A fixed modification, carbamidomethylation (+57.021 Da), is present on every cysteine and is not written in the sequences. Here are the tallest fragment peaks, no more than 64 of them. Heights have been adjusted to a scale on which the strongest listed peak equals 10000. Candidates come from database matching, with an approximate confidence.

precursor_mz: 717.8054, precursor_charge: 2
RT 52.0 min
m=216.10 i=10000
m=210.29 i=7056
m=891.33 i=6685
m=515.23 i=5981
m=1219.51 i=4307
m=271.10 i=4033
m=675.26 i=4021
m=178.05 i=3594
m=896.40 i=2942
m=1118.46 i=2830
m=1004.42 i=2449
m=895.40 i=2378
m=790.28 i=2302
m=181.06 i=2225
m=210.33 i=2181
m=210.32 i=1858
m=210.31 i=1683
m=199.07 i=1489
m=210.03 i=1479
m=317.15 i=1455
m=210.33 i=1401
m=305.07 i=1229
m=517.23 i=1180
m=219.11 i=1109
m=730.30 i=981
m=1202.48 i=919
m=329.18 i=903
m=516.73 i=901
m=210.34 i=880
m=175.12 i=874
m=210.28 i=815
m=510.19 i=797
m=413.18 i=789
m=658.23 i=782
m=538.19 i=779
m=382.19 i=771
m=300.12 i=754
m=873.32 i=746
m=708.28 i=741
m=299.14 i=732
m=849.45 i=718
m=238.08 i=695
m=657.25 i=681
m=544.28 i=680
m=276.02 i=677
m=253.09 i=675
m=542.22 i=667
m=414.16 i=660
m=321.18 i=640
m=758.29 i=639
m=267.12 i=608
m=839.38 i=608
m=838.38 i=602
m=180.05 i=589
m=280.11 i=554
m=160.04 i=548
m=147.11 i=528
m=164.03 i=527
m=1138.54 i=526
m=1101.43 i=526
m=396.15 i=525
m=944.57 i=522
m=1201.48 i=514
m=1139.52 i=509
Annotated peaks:
271.10  y2
515.23  y4
675.26  y5
790.28  y6
891.33  y7
1004.42  y8
1118.46  y9
1219.51  y10
216.10  b2
317.15  b3
544.28  b5
253.09  y2-H2O
657.25  y5-H2O
873.32  y7-H2O
1101.43  y9-NH3
1202.48  y10-NH3
199.07  b2-NH3
299.14  b3-H2O
300.12  b3-NH3
413.18  b4-H2O
414.16  b4-NH3
329.18  internal TNL
382.19  internal PFH
542.22  internal CPFH
Proposed sequence: SQTNLTDCPFHD 0.99
Mods: only the fixed ones | Elemental formula: C59H87N17O23S | Error: +5.6 ppm | Protein's organism: Mus musculus

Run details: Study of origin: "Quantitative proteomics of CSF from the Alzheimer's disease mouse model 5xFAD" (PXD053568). Species: Mus musculus. The study tests how amyloid pathology in the 5xFAD Alzheimer's disease mouse model changes the cerebrospinal fluid proteome, using an improved CSF collection method. CSF from 7-month-old 5xFAD mice and wild-type littermates (n = 5 each) was analysed by label-free LC-MS/MS with both data-dependent and data-independent acquisition. Experimental condition: material: cerebrospinal fluid. Proteolytic enzyme: trypsin. Acquisition: HCD on Q Exactive HF.